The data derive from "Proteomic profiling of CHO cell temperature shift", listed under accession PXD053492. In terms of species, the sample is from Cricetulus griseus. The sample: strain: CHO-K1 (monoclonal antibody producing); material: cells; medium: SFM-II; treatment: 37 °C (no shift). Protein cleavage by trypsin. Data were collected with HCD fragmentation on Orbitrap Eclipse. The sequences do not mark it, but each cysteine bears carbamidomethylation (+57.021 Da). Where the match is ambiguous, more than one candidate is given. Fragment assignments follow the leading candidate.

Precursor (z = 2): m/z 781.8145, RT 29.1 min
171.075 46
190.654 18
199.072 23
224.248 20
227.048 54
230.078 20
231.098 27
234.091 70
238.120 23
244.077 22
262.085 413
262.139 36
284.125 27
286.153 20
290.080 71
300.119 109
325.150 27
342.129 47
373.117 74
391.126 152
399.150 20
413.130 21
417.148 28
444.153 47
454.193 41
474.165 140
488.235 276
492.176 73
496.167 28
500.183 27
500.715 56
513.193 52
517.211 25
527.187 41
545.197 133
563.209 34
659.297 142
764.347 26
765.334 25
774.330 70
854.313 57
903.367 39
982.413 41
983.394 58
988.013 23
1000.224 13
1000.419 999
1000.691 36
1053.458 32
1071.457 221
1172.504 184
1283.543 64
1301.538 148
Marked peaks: y2 +DK (262.14), y4 +PE (488.24), y6 +GN (659.30), y7 +D (774.33), y8 +E (903.37), y9 +P (1000.42), y9²⁺ (500.72), y10 +A (1071.46), y11 +T (1172.50), y12 +E (1301.54), b2 +TC (262.09), b3 +E (391.13), b4 +T (492.18), b5 +A (563.21), y9-H2O (982.41), y9-NH3 (983.39), y12-H2O (1283.54), b2-H2O (244.08), b3-H2O (373.12), b4-H2O (474.17), b5-H2O (545.20), a2 (234.09), int ET (231.10), int CE (290.08), int PED (342.13), int PEDG (399.15), int PEDGN (513.19)
Top hit: TCETAPEDGNPEDK
Match probability: 99%
Mods: only the fixed ones
Mass error: -3.7 ppm
Intensity explained: 81%
Cleavages seen: 9 of 13
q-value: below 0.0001